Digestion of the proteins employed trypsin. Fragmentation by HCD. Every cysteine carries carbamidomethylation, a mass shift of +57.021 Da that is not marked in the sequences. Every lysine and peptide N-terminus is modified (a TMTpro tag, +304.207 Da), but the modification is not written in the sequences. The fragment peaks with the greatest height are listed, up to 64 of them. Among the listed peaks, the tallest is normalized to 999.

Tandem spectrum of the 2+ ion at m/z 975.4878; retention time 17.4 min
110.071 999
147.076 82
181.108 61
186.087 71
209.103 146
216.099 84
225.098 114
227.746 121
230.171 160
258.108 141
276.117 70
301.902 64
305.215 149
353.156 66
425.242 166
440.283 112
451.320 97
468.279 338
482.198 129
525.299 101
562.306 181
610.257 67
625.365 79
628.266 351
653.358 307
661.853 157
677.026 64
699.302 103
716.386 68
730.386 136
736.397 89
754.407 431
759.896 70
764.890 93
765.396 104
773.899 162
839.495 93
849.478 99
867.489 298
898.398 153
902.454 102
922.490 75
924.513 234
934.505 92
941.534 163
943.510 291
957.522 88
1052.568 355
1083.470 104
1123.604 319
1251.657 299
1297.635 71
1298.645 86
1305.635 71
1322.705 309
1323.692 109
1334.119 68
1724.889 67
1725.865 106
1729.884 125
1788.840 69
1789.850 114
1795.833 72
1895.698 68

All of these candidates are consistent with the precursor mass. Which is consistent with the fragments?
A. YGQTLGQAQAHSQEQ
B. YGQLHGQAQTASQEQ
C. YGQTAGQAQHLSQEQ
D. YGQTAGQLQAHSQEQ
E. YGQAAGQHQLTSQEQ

Answer: A, YGQTLGQAQAHSQEQ. Match counts for b and y ions: 20 for A, 9 for B, 10 for C, 15 for D and 9 for E.

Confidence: very high
Peaks accounted for:
147.076,y1
276.117,y2
628.266,y5
699.302,y6
898.398,y8
1083.470,y10
1297.635,y12
468.279,b1
525.299,b2
653.358,b3
754.407,b4
867.489,b5
924.513,b6
1052.568,b7
1123.604,b8
1251.657,b9
1322.705,b10
730.386,b11 2+
773.899,b12 2+
902.454,b14 2+
258.108,y2-H2O
610.257,y5-H2O
736.397,b4-H2O
849.478,b5-H2O
764.890,b12-H2O 2+
765.396,b12-NH3 2+
440.283,a1
625.365,a3
839.495,a5
181.108,int AH-CO
186.087,int GQ
209.103,int AH
216.099,int SQ
225.098,int HS
353.156,int HSQ
482.198,int HSQE
110.071,H immonium
305.215,tag ion
1298.645,y12 isotope